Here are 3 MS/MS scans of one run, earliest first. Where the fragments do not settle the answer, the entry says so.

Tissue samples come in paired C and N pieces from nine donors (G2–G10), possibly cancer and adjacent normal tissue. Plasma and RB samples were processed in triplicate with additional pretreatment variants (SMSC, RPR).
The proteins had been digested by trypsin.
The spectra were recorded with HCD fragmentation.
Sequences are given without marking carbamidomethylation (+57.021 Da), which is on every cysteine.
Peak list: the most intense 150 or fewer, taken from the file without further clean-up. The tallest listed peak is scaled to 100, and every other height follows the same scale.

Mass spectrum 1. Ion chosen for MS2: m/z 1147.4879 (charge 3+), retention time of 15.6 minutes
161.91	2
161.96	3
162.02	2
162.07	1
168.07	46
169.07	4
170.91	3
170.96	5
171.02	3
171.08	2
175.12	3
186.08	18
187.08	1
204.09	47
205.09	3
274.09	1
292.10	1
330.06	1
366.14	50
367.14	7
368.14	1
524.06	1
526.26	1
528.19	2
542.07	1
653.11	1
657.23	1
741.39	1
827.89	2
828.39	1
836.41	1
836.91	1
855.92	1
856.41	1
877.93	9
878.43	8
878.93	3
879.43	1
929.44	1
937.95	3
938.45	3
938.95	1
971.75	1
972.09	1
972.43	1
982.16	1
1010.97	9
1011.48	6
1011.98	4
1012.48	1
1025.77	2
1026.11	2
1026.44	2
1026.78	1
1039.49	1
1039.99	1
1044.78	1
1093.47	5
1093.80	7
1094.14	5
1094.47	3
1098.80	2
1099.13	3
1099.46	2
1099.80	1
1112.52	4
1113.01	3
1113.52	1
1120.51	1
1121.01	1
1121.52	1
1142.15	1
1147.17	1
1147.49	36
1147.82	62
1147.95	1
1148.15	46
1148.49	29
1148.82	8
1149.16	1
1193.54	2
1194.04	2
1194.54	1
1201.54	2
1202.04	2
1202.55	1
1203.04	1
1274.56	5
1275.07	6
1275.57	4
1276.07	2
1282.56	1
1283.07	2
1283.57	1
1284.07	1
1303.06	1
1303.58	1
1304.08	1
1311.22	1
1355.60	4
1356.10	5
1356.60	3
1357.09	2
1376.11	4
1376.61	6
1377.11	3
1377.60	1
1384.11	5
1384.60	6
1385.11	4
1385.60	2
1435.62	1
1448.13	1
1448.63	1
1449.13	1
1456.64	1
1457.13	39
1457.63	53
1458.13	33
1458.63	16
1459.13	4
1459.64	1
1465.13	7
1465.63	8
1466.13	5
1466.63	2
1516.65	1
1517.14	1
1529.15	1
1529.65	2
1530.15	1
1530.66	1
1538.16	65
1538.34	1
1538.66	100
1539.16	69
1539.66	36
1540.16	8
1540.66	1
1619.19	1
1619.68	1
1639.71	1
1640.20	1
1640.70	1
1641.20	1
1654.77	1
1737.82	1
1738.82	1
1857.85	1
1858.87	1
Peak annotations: no assignments
Putative peptide: no peptide assigned

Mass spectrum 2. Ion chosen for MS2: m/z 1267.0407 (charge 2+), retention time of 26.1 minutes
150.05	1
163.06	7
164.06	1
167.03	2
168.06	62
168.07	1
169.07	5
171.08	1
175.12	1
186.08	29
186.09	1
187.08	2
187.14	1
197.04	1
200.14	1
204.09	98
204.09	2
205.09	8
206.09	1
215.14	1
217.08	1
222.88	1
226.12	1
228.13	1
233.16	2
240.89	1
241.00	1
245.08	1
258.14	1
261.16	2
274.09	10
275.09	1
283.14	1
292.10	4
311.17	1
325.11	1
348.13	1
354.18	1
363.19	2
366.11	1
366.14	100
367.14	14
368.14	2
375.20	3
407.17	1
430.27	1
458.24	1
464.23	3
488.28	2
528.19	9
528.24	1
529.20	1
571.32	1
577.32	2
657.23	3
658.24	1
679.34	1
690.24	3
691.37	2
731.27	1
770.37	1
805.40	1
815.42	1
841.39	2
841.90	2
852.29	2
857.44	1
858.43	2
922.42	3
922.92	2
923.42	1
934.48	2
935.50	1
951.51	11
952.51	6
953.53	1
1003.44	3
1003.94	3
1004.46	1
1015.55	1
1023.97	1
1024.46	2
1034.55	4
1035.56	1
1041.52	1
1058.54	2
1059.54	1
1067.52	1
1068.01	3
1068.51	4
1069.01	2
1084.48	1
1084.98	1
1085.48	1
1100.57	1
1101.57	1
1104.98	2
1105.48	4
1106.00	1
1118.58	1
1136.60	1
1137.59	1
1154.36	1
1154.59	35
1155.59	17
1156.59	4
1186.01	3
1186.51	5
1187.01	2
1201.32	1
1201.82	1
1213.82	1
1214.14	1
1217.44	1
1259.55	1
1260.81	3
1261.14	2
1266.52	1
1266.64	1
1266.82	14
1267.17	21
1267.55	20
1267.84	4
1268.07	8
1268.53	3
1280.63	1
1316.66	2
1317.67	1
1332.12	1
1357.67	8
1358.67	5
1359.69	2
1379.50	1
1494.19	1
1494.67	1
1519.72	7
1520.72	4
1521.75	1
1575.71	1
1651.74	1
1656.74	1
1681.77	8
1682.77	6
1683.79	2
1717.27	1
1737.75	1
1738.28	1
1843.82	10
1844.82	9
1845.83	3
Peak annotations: y3 = 363.19; y4 = 464.23; y5 = 577.32; b2 = 261.16; b3 = 375.20; b4 = 488.28; y2-H2O = 258.14; a2 = 233.16; HexNAc-2H2O oxonium = 168.06; HexNAc-H2O oxonium = 186.08; HexNAc oxonium = 204.09; HexHexNAc oxonium = 366.14; Hex2HexNAc oxonium = 528.19; Y2(2+) = 679.34; Y4(2+) = 841.39; Y5(2+) = 922.42; Y0 = 951.51; Y1 = 1154.59; Y2 = 1357.67; Y3 = 1519.72; Y4 = 1681.77; Y5 = 1843.82; internal-LT-CO = 187.14; internal-LN-CO = 200.14; internal-LT = 215.14; internal-SE = 217.08; internal-LN = 228.13; HexNAc-2H2O oxonium M+1 = 169.07; HexNAc-H2O oxonium M+1 = 187.08; HexNAc oxonium M+1 = 205.09; HexNAc oxonium M+2 = 206.09; HexHexNAc oxonium M+1 = 367.14; HexHexNAc oxonium M+2 = 368.14; Hex2HexNAc oxonium M+1 = 529.20; Y5(2+) M+1 = 922.92; Y5(2+) M+2 = 923.42; Y0 M+1 = 952.51; Y1 M+1 = 1155.59; Y1 M+2 = 1156.59; Y2 M+1 = 1358.67; Y3 M+1 = 1520.72; Y4 M+1 = 1682.77; Y4 M+2 = 1683.79; Y5 M+1 = 1844.82; Y5 M+2 = 1845.83
Putative peptide: FLNLTSEK with an N-glycan of about 1582 Da, composition not settled
Match confidence: high, 90%

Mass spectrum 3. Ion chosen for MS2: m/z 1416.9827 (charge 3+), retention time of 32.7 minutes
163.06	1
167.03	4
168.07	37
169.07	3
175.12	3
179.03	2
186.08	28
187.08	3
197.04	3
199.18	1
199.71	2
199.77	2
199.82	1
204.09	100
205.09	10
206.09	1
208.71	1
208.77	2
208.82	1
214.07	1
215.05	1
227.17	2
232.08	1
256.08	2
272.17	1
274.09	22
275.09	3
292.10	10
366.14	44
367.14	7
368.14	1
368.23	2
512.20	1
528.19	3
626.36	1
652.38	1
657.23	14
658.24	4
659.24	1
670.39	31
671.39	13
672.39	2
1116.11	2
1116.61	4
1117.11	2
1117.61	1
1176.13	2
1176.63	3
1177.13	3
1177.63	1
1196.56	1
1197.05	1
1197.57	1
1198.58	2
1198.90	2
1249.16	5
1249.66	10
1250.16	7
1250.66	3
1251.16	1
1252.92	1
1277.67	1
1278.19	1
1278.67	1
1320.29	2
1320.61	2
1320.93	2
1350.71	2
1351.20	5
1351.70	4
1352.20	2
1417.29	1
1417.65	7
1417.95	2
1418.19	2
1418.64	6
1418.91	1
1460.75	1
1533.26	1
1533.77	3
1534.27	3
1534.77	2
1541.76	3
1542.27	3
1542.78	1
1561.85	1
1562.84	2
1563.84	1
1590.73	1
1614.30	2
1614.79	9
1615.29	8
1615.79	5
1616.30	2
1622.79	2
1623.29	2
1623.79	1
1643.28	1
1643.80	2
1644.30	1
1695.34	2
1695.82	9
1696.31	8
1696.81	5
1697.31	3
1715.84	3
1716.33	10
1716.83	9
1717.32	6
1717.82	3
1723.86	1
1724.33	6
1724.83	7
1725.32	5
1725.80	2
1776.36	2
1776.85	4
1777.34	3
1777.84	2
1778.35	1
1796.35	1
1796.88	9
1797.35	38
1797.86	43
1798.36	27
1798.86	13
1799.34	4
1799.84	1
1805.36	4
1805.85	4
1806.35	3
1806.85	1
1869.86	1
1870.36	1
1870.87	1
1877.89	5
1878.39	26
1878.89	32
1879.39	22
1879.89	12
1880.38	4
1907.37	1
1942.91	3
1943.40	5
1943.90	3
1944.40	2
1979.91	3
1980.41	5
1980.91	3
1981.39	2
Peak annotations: no assignments
Putative peptide: unidentified